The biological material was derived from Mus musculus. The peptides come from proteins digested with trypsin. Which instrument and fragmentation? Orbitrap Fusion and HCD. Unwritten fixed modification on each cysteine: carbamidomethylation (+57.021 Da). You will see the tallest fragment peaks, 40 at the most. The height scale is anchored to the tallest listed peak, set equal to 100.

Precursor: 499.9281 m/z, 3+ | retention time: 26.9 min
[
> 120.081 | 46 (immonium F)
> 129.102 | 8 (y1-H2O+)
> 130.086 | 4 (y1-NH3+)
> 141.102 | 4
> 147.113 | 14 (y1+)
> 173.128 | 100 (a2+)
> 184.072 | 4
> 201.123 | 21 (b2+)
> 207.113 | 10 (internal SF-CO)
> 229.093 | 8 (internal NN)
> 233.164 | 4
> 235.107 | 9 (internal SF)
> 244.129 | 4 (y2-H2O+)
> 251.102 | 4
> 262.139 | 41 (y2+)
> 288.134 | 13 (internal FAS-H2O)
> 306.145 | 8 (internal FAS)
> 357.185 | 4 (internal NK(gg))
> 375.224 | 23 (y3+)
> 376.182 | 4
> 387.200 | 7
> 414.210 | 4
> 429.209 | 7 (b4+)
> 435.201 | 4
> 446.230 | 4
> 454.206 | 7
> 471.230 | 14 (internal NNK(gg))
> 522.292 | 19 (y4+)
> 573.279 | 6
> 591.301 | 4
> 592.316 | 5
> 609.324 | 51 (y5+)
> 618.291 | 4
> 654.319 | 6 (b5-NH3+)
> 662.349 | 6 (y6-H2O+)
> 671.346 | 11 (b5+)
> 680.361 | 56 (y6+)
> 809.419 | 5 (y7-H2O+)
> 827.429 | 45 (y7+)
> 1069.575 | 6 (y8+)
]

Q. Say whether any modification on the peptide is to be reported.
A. Yes (a diglycine remnant of ubiquitin on K5).

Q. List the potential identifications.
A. SLNNK(gg)FASFIDK
Confidence: secure, 99%
Close rivals: none found